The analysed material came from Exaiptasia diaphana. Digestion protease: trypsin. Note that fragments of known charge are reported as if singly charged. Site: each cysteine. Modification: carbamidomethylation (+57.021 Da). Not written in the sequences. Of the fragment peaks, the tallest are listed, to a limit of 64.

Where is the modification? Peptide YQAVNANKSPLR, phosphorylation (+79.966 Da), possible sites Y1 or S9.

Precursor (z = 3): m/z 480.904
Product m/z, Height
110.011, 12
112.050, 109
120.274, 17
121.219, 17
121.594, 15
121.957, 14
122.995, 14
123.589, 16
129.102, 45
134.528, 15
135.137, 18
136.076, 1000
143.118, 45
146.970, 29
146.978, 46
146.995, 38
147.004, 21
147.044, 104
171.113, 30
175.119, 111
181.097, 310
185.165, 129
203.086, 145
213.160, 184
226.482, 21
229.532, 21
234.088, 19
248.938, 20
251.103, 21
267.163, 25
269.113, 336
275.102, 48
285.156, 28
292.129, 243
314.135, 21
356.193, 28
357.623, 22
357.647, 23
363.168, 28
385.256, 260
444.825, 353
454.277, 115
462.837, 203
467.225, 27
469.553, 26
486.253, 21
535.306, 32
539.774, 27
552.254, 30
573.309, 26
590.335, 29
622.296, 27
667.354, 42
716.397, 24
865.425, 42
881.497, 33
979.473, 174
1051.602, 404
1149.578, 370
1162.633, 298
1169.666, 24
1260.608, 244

The modification sits at S9, so the peptide is YQAVNANKS[Phospho]PLR. There is a fit between b2 at 292.129, y8 at 979.473 and y10 at 1149.578 and S9, and none between b2 at 292.129, y8 at 979.473 and y10 at 1149.578 and Y1.

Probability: 0.99
Peak identities: 136.076 Imm-Y; 143.118 internal AV-CO; 171.113 internal AV; 175.119 y1; 275.102 b2-NH3; 285.156 internal AVN; 292.129 b2; 356.193 internal AVNA; 363.168 b3; 385.256 y3; 454.277 y4-H3PO4; 539.774 y9++; 552.254 y4; 590.335 y11-H3PO4++; 865.425 y7; 881.497 y8-H3PO4; 979.473 y8; 1051.602 y10-H3PO4; 1149.578 y10; 1260.608 y11-NH3